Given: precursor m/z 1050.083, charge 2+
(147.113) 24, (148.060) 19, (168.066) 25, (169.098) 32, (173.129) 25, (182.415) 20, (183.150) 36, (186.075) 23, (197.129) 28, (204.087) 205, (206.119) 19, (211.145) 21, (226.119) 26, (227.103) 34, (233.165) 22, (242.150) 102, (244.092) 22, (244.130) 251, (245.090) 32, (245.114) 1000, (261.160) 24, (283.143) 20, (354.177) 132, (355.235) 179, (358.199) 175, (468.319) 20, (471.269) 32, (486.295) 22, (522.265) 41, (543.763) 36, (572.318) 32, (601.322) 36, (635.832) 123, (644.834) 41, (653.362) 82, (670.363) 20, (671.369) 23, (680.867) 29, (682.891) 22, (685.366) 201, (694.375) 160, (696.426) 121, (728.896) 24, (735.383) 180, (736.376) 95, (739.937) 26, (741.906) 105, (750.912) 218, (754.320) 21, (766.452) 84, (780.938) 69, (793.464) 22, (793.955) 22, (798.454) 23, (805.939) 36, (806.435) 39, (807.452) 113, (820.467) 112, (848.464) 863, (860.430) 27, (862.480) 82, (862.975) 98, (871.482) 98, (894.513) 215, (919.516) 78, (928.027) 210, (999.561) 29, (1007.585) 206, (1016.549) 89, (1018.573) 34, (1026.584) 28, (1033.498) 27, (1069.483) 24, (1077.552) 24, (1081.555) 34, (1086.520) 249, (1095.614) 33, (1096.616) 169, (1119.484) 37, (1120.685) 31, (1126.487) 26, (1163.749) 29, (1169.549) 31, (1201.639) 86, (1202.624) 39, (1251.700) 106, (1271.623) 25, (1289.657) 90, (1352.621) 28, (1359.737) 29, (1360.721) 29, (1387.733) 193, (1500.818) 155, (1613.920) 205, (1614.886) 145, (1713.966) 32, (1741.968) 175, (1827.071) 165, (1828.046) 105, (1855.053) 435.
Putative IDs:
#1 SRNITYLPAGQSVLLQLPQ[Deamidated] (0.85)
#2 SRINTYLPAGQSVLLQLPQ[Deamidated] (0.10)
Two adjacent residues could be the other way round.
Modified residues: deamidation on Q19
Molecular formula: C94H155N25O29
Bonds covered: 14 of 18
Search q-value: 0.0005
From protein: Prohibitin 1 (Phb1, P67778)
Residues: 254-272
Taxon: Mus musculus
Order not shown by the fragments: S1-I4, P8-A9
Peak annotations (best match):
y1: 148.060
int(PA): 169.098
int(LP-28): 183.150
int(LP): 211.145
int(PAG): 226.119
y2-18: 227.103
int(LQ): 242.150
y2: 245.114
int(PAGQ): 354.177
int(LLQ): 355.235
y3: 358.199
int(LLQL): 468.319
b4: 471.269
b5: 572.318
b11(2+): 601.322
b12-18(2+): 635.832
b12(2+): 644.834
b13-18(2+): 685.366
b13(2+): 694.375
b6: 735.383
b14-18(2+): 741.906
b14(2+): 750.912
b15-18(2+): 798.454
b15(2+): 807.452
a7: 820.467
b7: 848.464
b16-18(2+): 862.480
b16-17(2+): 862.975
b16(2+): 871.482
b17-17(2+): 919.516
b17(2+): 928.027
b9: 1016.549
y9: 1026.584
b11: 1201.639
y12: 1251.700
b12-17: 1271.623
a13: 1359.737
b13: 1387.733
b14: 1500.818
b15: 1613.920
a16: 1713.966
b16: 1741.968
b17: 1855.053

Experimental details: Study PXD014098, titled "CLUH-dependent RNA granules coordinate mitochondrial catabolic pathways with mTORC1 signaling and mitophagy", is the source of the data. The sample comes from Mus musculus. Sample details: material: primary hepatocytes; genotype: liver-specific Cluh knockout. The proteins had been digested by trypsin. The mass spectrometer used was Q Exactive, with HCD as the fragmentation method.